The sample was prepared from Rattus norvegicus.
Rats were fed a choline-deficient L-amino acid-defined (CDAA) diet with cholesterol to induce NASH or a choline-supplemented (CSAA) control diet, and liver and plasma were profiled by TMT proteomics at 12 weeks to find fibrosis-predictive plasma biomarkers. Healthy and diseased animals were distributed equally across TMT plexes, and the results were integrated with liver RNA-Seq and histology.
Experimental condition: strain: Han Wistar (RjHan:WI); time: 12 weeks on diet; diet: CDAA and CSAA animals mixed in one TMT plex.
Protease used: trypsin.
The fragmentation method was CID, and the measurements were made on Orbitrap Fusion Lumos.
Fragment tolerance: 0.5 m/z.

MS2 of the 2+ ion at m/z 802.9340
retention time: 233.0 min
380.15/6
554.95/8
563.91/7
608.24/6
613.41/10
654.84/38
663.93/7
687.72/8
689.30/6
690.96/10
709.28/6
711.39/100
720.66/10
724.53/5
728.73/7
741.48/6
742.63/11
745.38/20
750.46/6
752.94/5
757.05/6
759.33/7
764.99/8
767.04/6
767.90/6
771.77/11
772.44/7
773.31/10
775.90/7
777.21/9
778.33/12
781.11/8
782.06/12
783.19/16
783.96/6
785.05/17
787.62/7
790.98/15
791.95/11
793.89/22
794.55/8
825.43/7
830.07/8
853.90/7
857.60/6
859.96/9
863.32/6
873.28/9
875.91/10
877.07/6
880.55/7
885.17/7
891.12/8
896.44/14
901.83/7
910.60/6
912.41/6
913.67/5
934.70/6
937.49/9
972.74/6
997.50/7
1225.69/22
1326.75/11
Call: (+229.16)-ELDPVLTEVTLM(+15.99)
Estimated confidence: 0.65
Competing matches: other (prob. 0.35)
Interpreted peaks:
mz,ion
1225.69,b9
793.89,precursor-H2O(2+)
783.19,b5
896.44,b6
1326.75,b10
997.50,b7
608.24,y5
380.15,y3
709.28,y6